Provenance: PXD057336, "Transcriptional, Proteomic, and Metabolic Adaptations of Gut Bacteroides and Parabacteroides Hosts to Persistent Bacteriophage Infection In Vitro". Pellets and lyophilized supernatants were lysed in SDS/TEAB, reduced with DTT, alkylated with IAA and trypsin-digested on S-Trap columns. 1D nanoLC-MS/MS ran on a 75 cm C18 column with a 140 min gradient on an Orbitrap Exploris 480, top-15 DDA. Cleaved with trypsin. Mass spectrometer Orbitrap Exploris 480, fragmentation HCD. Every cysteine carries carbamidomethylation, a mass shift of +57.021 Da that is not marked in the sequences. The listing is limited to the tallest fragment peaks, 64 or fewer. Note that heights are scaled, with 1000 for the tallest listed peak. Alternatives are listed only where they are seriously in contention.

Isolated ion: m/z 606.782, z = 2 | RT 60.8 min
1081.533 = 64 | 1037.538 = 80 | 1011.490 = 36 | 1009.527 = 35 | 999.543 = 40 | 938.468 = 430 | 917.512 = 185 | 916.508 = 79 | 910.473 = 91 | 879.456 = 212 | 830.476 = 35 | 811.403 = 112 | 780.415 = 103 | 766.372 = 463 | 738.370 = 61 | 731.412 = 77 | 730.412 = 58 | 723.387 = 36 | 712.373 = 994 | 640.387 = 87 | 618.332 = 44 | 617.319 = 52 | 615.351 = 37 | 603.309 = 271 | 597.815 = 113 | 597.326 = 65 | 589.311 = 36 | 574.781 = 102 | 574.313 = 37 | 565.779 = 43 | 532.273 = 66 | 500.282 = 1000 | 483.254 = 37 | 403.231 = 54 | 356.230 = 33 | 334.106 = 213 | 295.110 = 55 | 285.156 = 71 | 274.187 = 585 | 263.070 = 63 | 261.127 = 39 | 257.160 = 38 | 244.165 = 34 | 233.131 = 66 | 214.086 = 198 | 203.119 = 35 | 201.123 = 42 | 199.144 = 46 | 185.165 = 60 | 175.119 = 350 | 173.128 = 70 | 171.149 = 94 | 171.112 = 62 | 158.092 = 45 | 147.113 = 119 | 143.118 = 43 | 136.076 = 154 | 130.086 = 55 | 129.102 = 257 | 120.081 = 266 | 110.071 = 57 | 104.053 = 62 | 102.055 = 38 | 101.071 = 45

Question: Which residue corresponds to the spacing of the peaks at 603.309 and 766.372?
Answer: The residue matching the gap of 163.063 is tyrosine (Y), residue mass 163.063.

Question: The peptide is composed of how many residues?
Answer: Its length is 10 residues.

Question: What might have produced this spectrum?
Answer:
  ADM[Oxidation]LYAEIDR | very high

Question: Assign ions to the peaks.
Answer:
ion	m/z
immonium E	102.06
immonium M	104.05
immonium Y	136.08
y1-NH3+	158.09
y1+	175.12
b3+	334.11
y3+	403.23
y4+	532.27
precursor-CH4SO++	574.78
y5+	603.31
y6+	766.37
y7+	879.46